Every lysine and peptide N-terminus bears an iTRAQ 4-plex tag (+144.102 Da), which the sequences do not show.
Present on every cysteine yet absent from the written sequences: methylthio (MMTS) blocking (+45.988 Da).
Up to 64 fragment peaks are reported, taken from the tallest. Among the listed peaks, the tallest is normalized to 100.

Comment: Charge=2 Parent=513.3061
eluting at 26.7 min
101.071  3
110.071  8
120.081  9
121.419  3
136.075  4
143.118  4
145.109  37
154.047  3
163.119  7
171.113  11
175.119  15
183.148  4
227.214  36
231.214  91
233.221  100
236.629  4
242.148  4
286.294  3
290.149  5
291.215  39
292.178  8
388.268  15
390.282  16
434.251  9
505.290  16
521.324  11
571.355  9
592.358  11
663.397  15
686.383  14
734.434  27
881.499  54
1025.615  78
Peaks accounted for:
120.08,immonium F
145.11,cleaved tag
291.22,y1
292.18,b1
390.28,y2
434.25,b3
505.29,b4
521.32,y3
592.36,y4
663.40,y5
734.43,y6
Assignment: FAAAMVK, probability 99%
Theoretical neutral mass: 1024.5983 Da
Error: -0.6 ppm
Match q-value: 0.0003
Neutral mass: 1024.598 Da
Stretches of unproven order: none

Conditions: The study's record names Triticum aestivum and Triticum turgidum subsp. durum. Sample details: material: wholemeal flour (grain); extract: total extractable protein (50% 1-propanol, Tris-HCl, DTT), tryptic peptides; itraq mix: control cultivar (114, 116) and ATI-silenced line (115, 117). The proteins had been digested by trypsin. Analysis was carried out on Q Exactive HF.